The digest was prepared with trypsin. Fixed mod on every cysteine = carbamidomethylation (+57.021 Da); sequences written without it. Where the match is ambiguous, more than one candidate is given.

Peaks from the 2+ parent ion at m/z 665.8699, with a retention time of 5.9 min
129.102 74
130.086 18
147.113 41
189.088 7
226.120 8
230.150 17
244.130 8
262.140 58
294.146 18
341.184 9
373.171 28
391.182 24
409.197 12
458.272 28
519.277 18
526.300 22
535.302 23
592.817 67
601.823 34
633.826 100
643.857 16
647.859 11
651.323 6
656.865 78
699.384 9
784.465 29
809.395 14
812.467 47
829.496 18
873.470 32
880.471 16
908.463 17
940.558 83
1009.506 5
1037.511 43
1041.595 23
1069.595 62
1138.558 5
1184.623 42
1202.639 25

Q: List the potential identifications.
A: TSLRPGSIKEDK
Probability: 99%

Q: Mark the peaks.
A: 129.102 = y1-H2O, 130.086 = y1-NH3, 147.113 = y1, 189.088 = b2, 244.130 = y2-H2O, 262.140 = y2, 341.184 = b7-H2O 2+, 373.171 = y3-H2O, 391.182 = y3, 458.272 = b4, 519.277 = y4, 526.300 = b10-H2O 2+, 535.302 = b10 2+, 592.817 = b11 2+, 656.865 = parent-H2O 2+, 699.384 = b7, 784.465 = a8, 812.467 = b8, 873.470 = y8, 940.558 = b9, 1069.595 = b10, 1184.623 = b11
Probable co-eluting peptide: RHDLEASVEM[Oxidation]K (2+, m/z 665.82): 294.146 = y2, 409.197 = b3, 651.323 = b5, 809.395 = b7, 908.463 = b8